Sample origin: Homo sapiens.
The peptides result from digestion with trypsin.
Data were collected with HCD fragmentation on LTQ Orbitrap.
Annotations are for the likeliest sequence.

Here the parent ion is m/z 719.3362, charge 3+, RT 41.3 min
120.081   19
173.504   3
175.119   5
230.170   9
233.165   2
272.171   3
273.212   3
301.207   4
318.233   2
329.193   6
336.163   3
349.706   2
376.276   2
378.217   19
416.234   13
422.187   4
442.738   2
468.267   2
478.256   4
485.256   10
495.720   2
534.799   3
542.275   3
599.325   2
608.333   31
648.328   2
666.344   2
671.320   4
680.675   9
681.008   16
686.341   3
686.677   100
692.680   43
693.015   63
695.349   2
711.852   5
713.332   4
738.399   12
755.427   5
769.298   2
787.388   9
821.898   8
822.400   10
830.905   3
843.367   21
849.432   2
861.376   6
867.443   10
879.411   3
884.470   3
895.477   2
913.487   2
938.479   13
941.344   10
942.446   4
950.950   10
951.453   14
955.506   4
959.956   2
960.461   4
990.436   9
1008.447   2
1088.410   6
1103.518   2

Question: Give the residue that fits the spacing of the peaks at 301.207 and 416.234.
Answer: The two peaks differ by 115.027; this matches aspartate (D), residue mass 115.027.

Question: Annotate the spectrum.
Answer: precursor-H3PO4^3+ (686.677) | y12^2+ (608.333) | b7-H3PO4 (843.367) | immonium F (120.081) | y8^2+ (378.217) | y10-NH3 (938.479) | b2 (416.234) | y8-NH3 (738.399) | b7 (941.344) | b3-H3PO4 (485.256) | y9-NH3 (867.443) | y17-H3PO4^2+ isotope (822.400) | intact tag (230.170) | y16^2+ (787.388) | b8-H3PO4 (990.436) | y17-H3PO4^2+ (821.898) | y3 (329.193) | b8 (1088.410) | y8 (755.427) | y1 (175.119) | y10^2+ (478.256) | y10 (955.506) | b1 (301.207) | b5-H3PO4 (671.320) | precursor-H2O^3+ (713.332) | y18-H3PO4^2+ (879.411) | y2 (272.171) | y9 (884.470) | y11^2+ (534.799) | a1 (273.212) | b4-H3PO4 (542.275) | y12-H2O^2+ (599.325) | b5 (769.298) | y9^2+ (442.738) | y4-NH3 (468.267) | y7^2+ (349.706) | b9-H3PO4 (1103.518)

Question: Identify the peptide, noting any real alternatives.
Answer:
* [TMT6plex]-ADS[Phospho]GEGDFLAEGGGVRGPR (confidence 0.99)

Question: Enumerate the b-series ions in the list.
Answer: b1, b2, b5, b7 and b8.

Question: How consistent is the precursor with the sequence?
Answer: Error -1.4 ppm vs. calculated m/z 719.3372.

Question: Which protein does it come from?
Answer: Fibrinogen alpha chain (FGA, P02671), residues 20 to 38.

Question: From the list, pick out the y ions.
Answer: y1, y2, y3, y7, y8, y9, y10, y11, y12 and y16.